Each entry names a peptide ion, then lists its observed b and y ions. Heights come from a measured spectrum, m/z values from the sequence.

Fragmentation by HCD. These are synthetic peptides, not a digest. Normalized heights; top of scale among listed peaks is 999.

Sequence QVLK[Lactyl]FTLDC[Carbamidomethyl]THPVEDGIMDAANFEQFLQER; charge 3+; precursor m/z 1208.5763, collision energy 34
175.1190	543	y(1)
228.1343	999	b(2)
304.1616	231	y(2)
341.2183	745	b(3)
432.2201	413	y(3)
541.3344	165	b(4)
545.3042	351	y(4)
639.8235	105	b(10)++
688.4028	69	b(5)
692.3726	322	y(5)
820.4312	477	y(6)
949.4738	534	y(7)
1096.5422	630	y(8)
1173.5446	172	y(20)++
1210.5851	753	y(9)
1281.6222	653	y(10)
1352.6593	848	y(11)
1467.6863	521	y(12)
1598.7268	653	y(13)
1768.8323	452	y(15)
1883.8593	119	y(16)

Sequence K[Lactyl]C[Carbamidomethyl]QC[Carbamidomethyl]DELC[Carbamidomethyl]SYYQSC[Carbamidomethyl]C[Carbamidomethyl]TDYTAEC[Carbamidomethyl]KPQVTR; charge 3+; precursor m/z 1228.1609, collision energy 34
175.1190	209	y(1)
276.1666	207	y(2)
503.2936	134	y(4)
600.3464	999	y(5)
728.4413	188	y(6)

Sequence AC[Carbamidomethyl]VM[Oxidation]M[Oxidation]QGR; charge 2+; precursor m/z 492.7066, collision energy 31
175.1190	82	y(1)
232.1404	290	y(2)
327.6385	154	y(5)++
360.1990	251	y(3)
377.1727	157	y(6)++
507.2344	579	y(4)
654.2698	829	y(5)
753.3382	999	y(6)

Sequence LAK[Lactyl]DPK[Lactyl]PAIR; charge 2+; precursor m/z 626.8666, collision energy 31
175.1190	203	y(1)
185.1284	173	b(2)
288.2030	30	y(2)
328.7081	2	y(5)++
359.2401	13	y(3)
377.2345	248	y(6)++
385.2445	236	b(3)
399.2238	4	b(6)++
434.7480	8	y(7)++
456.2929	212	y(4)
500.2715	101	b(4)
534.8060	50	y(8)++
570.3246	25	y(9)++
597.3243	14	b(5)
656.4090	22	y(5)
753.4617	999	y(6)
797.4404	26	b(6)
868.4887	315	y(7)
894.4931	4	b(7)
1068.6047	76	y(8)
1078.6143	7	b(9)
1139.6418	36	y(9)

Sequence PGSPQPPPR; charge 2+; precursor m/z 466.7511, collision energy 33
155.0815	186	b(2)
175.1190	950	y(1)
272.1717	185	y(2)
297.6715	87	y(5)++
346.1979	82	y(6)++
369.2245	123	y(3)
466.2773	999	y(4)
467.2249	372	b(5)
594.3358	78	y(5)
691.3886	260	y(6)

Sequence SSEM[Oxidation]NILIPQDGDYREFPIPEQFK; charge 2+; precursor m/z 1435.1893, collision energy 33
147.1128	28	y(1)
294.1812	70	y(2)
422.2398	71	y(3)
451.1493	91	b(4)
551.2824	78	y(4)
565.1923	165	b(5)
648.3351	999	y(5)

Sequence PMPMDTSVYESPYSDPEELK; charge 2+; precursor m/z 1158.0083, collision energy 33
147.1128	55	y(1)
229.1005	259	b(2)
260.1969	81	y(2)
326.1533	31	b(3)
389.2395	64	y(3)
457.1938	36	b(4)
518.2820	14	y(4)
572.2207	66	b(5)
615.3348	999	y(5)
673.2684	22	b(6)
730.3618	78	y(6)
760.3004	27	b(7)
817.3938	114	y(7)
859.3688	19	b(8)
980.4571	29	y(8)
1022.4322	11	b(9)
1043.9617	34	y(18)++
1077.5099	376	y(9)
1109.4819	12	y(19)++
1151.4747	19	b(10)
1164.5419	280	y(10)
1238.5068	17	b(11)
1293.5845	133	y(11)
1456.6478	273	y(12)
1555.7162	63	y(13)
1642.7483	60	y(14)
1743.7959	33	y(15)
1858.8229	37	y(16)
1989.8634	10	y(17)

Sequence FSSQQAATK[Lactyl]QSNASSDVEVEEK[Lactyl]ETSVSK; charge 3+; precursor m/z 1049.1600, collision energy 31
147.1128	432	y(1)
234.1448	999	y(2)
235.1077	120	b(2)
261.1501	22	y(5)++
322.1397	22	b(3)
333.2133	314	y(3)
420.2453	470	y(4)
450.1983	132	b(4)
521.2930	469	y(5)
554.7720	59	y(9)++
578.2569	198	b(5)
604.3063	264	y(10)++
649.2940	443	b(6)
650.3356	467	y(6)
675.8179	24	b(12)++
711.3364	11	b(13)++
718.3618	52	y(12)++
720.3311	500	b(7)
754.8524	14	b(14)++
821.3788	351	b(8)
850.4517	249	y(7)
855.8819	135	b(16)++
862.9073	11	y(15)++
905.4161	159	b(17)++
969.9374	14	b(18)++
979.4942	440	y(8)
998.9633	49	y(18)++
1021.4949	353	b(9)
1108.5369	967	y(9)
1149.5535	247	b(10)
1207.6052	364	y(10)
1336.6478	587	y(11)
1348.6409	54	y(24)++
1350.6284	22	b(12)
1435.7162	168	y(12)
1508.6976	29	b(14)
1595.7296	9	b(15)
1637.7753	23	y(14)
1710.7566	30	b(16)
1724.8073	22	y(15)
1795.8444	33	y(16)
1909.8873	17	y(17)

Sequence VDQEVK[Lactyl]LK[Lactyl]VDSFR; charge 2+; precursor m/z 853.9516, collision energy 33
175.1190	209	y(1)
215.1026	93	b(2)
322.1874	52	y(2)
343.1612	181	b(3)
409.2194	353	y(3)
472.2038	284	b(4)
524.2463	255	y(4)
568.8192	19	y(8)++
571.2722	59	b(5)
618.3533	10	y(9)++
623.3148	312	y(5)
771.3883	21	b(6)
823.4308	579	y(6)
884.4724	15	b(7)
936.5149	716	y(7)
1084.5885	147	b(8)
1136.6310	999	y(8)
1235.6995	473	y(9)
1364.7421	250	y(10)
1492.8005	31	y(11)
1607.8275	24	y(12)

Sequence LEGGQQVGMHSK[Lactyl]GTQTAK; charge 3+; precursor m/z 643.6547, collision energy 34
147.1128	504	y(1)
218.1499	210	y(2)
243.1339	527	b(2)
300.1554	97	b(3)
319.1976	230	y(3)
515.2698	208	y(9)++
580.7900	77	y(10)++
605.3253	213	y(6)
609.3008	560	y(11)++
658.8350	277	y(12)++
722.8643	119	y(13)++
805.4414	169	y(7)
815.4043	100	y(15)++
843.9150	999	y(16)++
892.4734	425	y(8)
900.4244	161	b(9)
908.4363	244	y(17)++
1029.5323	303	y(9)
1217.5942	689	y(11)
1316.6627	221	y(12)
1444.7213	70	y(13)

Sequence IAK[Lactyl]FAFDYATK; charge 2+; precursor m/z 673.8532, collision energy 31
147.1128	226	y(1)
185.1284	269	b(2)
248.1605	235	y(2)
319.1976	192	y(3)
385.2445	752	b(3)
481.7346	4	y(8)++
482.2609	382	y(4)
532.3130	39	b(4)
581.7926	187	y(9)++
597.2878	297	y(5)
744.3563	329	y(6)
815.3934	658	y(7)
865.4454	8	b(7)
962.4618	999	y(8)
1028.5088	4	b(8)
1099.5459	13	b(9)
1162.5779	286	y(9)
1233.6150	177	y(10)

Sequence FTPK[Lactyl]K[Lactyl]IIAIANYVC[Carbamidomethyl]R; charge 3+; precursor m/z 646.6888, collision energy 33
175.1190	501	y(1)
249.1234	368	b(2)
373.7078	249	b(5)++
430.2498	141	b(6)++
486.7919	230	b(7)++
522.3104	130	b(8)++
546.2922	104	b(4)
746.4083	722	b(5)
859.4924	999	b(6)
972.5764	148	b(7)
1043.6135	335	b(8)

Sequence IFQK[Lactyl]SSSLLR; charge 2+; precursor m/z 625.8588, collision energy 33
175.1190	439	y(1)
261.1598	217	b(2)
288.2030	160	y(2)
389.2183	77	b(3)
401.2871	65	y(3)
431.7533	47	y(7)++
488.3191	90	y(4)
495.7826	106	y(8)++
569.3168	82	y(9)++
575.3511	267	y(5)
662.3832	999	y(6)
862.4993	905	y(7)
990.5579	857	y(8)
1137.6262	240	y(9)

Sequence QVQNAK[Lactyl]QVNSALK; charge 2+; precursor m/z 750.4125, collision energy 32
147.1128	534	y(1)
228.1343	607	b(2)
260.1969	251	y(2)
316.1923	89	y(6)++
331.2340	228	y(3)
356.1928	159	b(3)
418.2660	522	y(4)
470.2358	123	b(4)
532.3090	974	y(5)
541.2729	175	b(5)
585.2991	32	b(10)++
620.8177	66	b(11)++
631.3774	796	y(6)
636.8489	53	y(11)++
759.4359	999	y(7)
959.5520	502	y(8)
968.5160	46	b(8)
1030.5891	574	y(9)
1144.6321	597	y(10)
1169.5909	141	b(10)
1240.6281	90	b(11)
1272.6907	301	y(11)
1353.7122	55	b(12)